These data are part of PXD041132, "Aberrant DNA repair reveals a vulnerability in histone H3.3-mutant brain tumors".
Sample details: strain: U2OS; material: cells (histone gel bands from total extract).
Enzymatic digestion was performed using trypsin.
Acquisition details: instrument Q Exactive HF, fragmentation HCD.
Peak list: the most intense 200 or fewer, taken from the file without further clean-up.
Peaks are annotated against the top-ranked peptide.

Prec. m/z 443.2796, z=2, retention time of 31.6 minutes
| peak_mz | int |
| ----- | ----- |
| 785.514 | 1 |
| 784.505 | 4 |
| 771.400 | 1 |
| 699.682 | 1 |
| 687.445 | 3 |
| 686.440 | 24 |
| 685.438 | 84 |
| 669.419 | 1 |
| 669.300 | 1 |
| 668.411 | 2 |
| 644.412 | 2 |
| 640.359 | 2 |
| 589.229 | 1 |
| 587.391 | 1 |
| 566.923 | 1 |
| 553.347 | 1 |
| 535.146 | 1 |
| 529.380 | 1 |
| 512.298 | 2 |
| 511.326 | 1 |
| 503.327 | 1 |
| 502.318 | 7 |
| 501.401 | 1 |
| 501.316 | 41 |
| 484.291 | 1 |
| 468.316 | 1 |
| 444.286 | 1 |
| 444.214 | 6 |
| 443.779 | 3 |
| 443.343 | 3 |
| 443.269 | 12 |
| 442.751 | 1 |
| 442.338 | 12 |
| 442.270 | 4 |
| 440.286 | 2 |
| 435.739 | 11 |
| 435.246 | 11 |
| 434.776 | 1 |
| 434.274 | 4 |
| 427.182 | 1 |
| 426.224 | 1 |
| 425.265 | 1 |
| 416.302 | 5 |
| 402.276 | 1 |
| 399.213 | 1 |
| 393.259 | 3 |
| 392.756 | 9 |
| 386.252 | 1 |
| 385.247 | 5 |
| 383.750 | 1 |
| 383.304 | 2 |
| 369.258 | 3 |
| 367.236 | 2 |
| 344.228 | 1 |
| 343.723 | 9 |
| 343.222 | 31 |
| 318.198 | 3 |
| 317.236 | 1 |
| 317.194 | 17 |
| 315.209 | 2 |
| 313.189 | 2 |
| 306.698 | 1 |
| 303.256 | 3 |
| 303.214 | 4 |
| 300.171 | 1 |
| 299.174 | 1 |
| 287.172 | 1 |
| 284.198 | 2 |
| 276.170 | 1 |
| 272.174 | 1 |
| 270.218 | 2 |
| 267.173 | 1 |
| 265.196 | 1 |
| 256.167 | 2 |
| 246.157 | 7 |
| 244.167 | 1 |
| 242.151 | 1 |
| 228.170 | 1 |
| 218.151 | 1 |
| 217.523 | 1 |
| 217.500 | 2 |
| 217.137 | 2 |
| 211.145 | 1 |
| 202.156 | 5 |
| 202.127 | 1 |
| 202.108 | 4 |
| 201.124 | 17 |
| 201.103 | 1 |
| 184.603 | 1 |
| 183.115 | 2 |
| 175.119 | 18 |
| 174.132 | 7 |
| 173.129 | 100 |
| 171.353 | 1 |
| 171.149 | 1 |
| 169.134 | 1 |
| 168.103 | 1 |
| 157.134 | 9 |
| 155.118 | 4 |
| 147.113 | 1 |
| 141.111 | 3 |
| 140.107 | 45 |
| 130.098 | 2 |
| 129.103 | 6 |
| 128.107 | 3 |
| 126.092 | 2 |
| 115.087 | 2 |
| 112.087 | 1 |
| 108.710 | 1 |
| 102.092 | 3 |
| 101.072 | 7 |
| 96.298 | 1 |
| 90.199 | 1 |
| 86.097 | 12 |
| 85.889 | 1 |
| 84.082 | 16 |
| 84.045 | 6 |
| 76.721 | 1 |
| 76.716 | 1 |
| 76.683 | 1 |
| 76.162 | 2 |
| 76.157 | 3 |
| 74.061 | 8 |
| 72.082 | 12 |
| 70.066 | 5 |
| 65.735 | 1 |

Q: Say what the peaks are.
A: 175.12: y1 +R | 246.16: y2 +A | 317.19: y3 +A | 501.32: y4 +K(+56.03) | 685.44: y5 +K(+56.03) | 343.22: y5^2+ | 784.51: y6 +V | 392.76: y6^2+ | 201.12: b2 +TV | 385.25: b3 +K(+56.03) | 300.17: y3-NH3 | 484.29: y4-NH3 | 668.41: y5-NH3 | 183.12: b2-H2O | 367.24: b3-H2O | 74.06: a1 | 173.13: a2 | 434.27: precursor-H2O^2+ | 228.17: internal-K(+56.03)A-CO | 256.17: internal-K(+56.03)A | 284.20: internal-VK(+56.03) | 440.29: internal-K(+56.03)K(+56.03)A | 468.32: internal-VK(+56.03)K(+56.03) | 511.33: internal-K(+56.03)K(+56.03)AA | 72.08: Imm-V | 112.09: Imm-R-NH3 | 174.13: a2 iso1 | 202.13: b2 iso1 | 318.20: y3 iso1 | 343.72: y5^2+ iso1 | 344.23: y5^2+ iso2 | 386.25: b3 iso1 | 393.26: y6^2+ iso1 | 434.78: precursor-H2O^2+ iso1 | 502.32: y4 iso1 | 503.33: y4 iso2 | 669.42: y5-NH3 iso1 | 686.44: y5 iso1 | 687.45: y5 iso2 | 785.51: y6 iso1

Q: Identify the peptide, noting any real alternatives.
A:
1. TVK(+56.03)K(+56.03)AAR - fairly confident

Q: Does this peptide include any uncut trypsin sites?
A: The peptide contains none.

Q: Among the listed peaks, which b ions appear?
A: b2 and b3.